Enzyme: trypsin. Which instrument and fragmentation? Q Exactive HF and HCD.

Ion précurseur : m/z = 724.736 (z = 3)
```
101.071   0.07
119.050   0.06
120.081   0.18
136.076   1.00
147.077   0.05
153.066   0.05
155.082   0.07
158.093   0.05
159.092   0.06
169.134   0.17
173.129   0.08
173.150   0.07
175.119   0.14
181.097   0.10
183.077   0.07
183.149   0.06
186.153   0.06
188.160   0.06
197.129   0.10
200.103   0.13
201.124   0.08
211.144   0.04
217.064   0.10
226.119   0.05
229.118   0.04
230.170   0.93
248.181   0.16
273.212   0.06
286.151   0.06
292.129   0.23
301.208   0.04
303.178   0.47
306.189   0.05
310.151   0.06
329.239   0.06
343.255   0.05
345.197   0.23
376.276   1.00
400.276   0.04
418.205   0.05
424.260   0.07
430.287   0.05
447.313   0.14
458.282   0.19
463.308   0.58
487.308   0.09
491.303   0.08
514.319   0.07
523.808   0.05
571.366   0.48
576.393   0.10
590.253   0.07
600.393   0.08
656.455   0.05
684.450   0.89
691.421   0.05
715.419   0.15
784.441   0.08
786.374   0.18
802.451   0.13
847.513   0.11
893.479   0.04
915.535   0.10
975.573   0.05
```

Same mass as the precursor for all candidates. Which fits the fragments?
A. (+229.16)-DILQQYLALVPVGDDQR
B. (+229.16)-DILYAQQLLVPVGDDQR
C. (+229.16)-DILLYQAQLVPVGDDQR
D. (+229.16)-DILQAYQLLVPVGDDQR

C ((+229.16)-DILLYQAQLVPVGDDQR). How many b and y ions does each candidate match? 8 for A, 8 for B, 11 for C and 8 for D.

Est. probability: 99%
What each peak is: 175.119: y1, 303.178: y2, 418.205: y3, 590.253: y5, 786.374: y7, 345.197: b1, 458.282: b2, 571.366: b3, 684.450: b4, 847.513: b5, 975.573: b6, 158.093: y1-NH3, 286.151: y2-NH3, 430.287: a2, 656.455: a4, 101.071: immonium Q, 136.076: immonium Y, 230.170: tag ion